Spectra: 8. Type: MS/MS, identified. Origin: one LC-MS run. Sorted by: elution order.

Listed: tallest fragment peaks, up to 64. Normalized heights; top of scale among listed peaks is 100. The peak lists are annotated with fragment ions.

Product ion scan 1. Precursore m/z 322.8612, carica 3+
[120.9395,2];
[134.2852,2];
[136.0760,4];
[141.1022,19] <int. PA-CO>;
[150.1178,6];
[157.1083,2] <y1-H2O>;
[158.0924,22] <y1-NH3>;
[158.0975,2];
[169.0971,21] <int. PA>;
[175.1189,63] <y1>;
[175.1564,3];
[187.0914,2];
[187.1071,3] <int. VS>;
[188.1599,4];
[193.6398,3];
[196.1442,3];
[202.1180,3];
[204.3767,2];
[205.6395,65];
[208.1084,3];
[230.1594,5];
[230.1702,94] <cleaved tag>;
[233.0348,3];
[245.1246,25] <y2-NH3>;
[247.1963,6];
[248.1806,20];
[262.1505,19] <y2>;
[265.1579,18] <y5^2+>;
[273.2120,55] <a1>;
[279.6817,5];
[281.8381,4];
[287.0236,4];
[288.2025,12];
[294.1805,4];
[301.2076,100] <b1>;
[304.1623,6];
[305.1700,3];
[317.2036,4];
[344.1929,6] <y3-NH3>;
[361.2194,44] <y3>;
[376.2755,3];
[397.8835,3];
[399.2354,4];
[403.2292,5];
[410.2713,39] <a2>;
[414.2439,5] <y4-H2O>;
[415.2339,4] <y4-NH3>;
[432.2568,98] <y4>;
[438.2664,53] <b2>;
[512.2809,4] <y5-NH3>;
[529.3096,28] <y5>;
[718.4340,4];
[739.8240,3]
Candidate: [TMT6plex]-AHPAVSR (confidence 0.99)
PTMs: a TMT 6/10/11-plex tag on the N-terminus

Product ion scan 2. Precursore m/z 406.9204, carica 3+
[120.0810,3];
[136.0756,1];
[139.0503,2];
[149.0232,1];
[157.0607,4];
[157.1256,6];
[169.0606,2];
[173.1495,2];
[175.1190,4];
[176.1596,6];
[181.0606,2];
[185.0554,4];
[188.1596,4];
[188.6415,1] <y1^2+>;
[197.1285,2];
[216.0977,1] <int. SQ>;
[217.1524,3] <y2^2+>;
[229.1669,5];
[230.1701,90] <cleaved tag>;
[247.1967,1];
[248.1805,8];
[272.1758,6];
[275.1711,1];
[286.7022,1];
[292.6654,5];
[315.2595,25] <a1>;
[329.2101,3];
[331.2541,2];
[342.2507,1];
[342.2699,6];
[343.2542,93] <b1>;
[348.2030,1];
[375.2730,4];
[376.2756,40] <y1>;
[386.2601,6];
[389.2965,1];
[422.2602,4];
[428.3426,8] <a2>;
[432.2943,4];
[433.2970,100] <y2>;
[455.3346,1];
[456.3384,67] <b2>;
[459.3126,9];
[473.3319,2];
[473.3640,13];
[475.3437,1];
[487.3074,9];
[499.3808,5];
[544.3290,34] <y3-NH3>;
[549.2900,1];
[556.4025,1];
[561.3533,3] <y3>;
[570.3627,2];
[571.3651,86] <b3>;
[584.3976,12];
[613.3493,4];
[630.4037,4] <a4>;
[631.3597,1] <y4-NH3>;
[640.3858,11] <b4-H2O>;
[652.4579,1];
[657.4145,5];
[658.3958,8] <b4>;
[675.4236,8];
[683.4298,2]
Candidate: [TMT6plex]-ILDSQGK[TMT6plex] (confidence 0.90)
PTMs: a TMT 6/10/11-plex tag on the N-terminus and a TMT 6/10/11-plex tag on K7

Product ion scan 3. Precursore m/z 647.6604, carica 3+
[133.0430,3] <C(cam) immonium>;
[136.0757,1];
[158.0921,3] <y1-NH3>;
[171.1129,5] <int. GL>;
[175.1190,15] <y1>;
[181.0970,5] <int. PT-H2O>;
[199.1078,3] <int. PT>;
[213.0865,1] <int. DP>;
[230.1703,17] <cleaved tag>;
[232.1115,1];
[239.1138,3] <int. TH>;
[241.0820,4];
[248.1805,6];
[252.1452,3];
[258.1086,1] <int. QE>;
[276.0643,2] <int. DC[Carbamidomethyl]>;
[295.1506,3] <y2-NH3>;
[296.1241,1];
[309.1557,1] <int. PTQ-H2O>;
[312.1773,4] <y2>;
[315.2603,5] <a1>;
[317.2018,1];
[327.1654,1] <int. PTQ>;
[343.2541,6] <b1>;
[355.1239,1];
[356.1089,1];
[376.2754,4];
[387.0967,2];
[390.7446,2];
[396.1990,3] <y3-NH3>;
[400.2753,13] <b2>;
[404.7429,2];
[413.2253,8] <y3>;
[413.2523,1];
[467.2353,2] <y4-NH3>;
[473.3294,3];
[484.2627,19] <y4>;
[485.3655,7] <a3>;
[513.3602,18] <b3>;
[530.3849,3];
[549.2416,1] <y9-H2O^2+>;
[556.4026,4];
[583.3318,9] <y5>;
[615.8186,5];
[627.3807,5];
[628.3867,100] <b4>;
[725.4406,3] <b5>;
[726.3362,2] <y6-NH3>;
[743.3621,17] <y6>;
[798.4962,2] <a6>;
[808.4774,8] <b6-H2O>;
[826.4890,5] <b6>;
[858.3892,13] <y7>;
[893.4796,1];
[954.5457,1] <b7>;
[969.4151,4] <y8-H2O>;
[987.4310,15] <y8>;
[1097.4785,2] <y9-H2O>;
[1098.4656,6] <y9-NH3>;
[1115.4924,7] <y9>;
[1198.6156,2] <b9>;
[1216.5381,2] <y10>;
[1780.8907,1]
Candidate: [TMT6plex]-LGLDPTQEDC[Carbamidomethyl]VATHR (confidence 0.99)
PTMs: a TMT 6/10/11-plex tag on the N-terminus and carbamidomethylation on C10

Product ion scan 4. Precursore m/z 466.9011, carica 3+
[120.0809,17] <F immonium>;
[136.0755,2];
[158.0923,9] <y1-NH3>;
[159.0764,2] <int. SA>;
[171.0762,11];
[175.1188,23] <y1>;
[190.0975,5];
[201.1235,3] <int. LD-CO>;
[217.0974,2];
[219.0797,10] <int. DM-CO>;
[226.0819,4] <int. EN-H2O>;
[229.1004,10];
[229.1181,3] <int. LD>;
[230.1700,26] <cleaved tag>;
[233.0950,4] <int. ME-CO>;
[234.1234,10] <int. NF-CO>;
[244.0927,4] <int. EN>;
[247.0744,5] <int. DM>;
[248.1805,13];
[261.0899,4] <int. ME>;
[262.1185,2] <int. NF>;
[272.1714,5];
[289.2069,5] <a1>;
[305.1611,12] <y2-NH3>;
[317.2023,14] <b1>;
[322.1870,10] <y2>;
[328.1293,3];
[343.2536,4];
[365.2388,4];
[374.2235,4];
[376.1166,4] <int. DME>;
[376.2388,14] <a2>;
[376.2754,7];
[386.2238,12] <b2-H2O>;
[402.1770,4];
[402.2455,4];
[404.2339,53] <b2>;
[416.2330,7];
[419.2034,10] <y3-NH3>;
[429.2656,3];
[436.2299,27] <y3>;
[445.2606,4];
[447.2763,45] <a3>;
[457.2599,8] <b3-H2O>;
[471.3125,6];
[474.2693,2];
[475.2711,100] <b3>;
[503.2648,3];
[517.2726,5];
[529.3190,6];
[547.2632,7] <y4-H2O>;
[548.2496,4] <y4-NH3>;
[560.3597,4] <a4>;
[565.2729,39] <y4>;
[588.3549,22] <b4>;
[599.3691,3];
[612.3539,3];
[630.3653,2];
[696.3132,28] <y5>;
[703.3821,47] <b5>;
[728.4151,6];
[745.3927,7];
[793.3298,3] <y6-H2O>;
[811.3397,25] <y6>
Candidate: [TMT6plex]-SSALDMENFR (confidence 0.99)
PTMs: a TMT 6/10/11-plex tag on the N-terminus

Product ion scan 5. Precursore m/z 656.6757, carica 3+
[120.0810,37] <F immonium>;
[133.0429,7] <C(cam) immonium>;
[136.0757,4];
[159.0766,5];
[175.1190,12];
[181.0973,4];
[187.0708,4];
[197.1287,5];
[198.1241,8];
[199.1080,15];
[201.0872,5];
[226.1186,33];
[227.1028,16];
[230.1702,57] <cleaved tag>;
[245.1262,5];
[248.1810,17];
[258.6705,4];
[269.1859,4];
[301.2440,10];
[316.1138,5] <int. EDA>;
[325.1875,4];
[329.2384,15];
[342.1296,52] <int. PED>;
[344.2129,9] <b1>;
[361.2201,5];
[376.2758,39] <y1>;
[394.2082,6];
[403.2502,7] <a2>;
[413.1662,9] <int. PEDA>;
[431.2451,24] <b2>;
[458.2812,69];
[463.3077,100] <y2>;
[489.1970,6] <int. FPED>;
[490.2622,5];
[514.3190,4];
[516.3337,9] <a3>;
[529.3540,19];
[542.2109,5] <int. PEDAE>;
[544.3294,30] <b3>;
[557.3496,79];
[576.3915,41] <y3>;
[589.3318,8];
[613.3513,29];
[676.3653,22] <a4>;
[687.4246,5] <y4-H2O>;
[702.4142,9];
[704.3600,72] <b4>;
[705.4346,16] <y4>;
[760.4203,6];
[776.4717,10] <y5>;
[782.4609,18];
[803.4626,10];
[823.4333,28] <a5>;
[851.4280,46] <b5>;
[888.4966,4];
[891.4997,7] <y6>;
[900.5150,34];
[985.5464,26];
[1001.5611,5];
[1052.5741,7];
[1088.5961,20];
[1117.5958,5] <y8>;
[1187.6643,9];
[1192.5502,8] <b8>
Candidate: [TMT6plex]-NSLC[Carbamidomethyl]FPEDAEISK[TMT6plex] (confidence 0.99)
PTMs: a TMT 6/10/11-plex tag on the N-terminus, carbamidomethylation on C4 and a TMT 6/10/11-plex tag on K13

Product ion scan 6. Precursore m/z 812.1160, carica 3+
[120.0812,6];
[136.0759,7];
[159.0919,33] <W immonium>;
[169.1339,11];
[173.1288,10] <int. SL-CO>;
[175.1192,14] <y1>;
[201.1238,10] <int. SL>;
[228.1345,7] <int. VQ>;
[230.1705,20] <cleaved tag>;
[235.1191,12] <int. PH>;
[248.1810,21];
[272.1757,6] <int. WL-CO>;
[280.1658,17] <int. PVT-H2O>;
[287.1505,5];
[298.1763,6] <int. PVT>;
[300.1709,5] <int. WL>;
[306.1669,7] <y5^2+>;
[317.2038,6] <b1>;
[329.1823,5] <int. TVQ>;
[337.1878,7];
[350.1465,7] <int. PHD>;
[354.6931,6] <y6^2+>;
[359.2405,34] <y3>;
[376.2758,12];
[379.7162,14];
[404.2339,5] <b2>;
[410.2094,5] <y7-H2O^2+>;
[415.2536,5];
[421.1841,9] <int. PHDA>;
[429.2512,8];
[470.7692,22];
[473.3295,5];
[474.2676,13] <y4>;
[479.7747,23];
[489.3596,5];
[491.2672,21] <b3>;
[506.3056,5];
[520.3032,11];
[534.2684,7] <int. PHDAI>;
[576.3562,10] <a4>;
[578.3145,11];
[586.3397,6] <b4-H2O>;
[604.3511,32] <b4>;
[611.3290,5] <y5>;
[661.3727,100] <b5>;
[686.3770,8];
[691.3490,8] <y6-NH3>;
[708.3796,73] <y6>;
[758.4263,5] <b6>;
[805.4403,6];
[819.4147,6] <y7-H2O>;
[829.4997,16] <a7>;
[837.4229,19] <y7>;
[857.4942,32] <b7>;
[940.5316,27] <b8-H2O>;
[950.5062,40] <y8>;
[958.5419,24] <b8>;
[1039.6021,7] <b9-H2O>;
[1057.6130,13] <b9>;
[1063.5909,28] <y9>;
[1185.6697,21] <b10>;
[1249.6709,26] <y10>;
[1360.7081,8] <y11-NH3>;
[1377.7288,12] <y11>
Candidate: [TMT6plex]-SSSLGPVTVQWLLEPHDAIR (confidence 0.99)
PTMs: a TMT 6/10/11-plex tag on the N-terminus

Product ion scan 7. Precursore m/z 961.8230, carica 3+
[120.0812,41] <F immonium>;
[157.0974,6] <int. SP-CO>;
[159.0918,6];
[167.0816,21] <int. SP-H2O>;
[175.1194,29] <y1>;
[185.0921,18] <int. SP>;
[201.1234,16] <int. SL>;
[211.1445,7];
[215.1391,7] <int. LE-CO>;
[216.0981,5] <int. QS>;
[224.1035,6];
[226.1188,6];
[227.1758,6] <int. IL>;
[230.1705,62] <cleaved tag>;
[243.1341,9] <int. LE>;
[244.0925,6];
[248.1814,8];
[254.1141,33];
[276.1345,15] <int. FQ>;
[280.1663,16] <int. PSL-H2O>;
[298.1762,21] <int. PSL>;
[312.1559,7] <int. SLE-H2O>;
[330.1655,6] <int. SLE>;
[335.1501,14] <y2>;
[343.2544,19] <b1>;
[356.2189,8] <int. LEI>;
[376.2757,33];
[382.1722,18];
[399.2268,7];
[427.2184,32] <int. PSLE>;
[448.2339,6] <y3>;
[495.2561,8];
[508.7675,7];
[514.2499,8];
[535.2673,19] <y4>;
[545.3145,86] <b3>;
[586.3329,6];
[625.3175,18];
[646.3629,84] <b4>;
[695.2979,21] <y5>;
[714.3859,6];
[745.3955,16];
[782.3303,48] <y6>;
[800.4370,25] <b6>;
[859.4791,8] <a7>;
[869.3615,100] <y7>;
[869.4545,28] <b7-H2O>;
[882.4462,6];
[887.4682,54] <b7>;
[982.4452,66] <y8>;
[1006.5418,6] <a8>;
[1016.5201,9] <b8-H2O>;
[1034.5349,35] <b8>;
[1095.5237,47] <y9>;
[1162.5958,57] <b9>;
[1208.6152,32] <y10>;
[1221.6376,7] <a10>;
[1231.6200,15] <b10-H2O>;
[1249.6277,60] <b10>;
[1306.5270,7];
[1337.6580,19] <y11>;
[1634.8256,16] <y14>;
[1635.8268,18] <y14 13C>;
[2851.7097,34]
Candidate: [TMT6plex]-LSDTPGSFQSPSLEILLSSC[Carbamidomethyl]SLC[Carbamidomethyl]R (confidence 0.99)
PTMs: a TMT 6/10/11-plex tag on the N-terminus, carbamidomethylation on C20 and carbamidomethylation on C23

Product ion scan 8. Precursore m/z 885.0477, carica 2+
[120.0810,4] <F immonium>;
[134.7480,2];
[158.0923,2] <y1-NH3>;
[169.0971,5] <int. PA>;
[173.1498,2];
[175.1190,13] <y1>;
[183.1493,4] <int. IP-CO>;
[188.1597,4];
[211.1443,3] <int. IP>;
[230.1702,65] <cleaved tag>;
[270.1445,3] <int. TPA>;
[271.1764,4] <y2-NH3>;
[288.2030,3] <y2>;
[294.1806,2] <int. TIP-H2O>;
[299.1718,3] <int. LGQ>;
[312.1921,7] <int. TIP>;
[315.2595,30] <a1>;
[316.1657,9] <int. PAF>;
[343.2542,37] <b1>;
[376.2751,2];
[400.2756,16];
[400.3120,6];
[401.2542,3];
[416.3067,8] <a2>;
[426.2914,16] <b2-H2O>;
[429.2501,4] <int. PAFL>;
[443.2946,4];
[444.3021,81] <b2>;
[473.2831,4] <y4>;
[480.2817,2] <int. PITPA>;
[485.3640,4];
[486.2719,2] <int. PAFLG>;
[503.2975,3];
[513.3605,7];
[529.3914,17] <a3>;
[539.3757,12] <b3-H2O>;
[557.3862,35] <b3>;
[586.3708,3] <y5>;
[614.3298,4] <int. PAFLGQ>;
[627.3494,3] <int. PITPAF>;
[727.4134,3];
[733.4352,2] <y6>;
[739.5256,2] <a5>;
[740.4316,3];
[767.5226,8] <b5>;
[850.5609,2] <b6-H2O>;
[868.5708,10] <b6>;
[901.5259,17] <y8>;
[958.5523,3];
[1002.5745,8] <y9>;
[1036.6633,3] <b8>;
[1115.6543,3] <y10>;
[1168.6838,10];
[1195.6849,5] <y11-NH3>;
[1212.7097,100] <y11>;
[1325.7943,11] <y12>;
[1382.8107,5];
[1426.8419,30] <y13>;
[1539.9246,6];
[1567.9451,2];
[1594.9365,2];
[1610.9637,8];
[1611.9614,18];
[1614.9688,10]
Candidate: [TMT6plex]-ITIPITPAFLGQLR (confidence 0.99)
PTMs: a TMT 6/10/11-plex tag on the N-terminus

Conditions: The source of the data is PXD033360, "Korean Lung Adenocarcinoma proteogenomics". Taxonomy: Homo sapiens. Sample conditions: material: lung tissue; clinical group: never-smoker lung adenocarcinoma without EGFR or ALK alteration; extract: tryptic peptides, high-pH reversed-phase fraction, global proteome; fraction: 8. The peptides result from digestion with trypsin. The peptide ions were fragmented by HCD; the mass spectrometer was Q Exactive.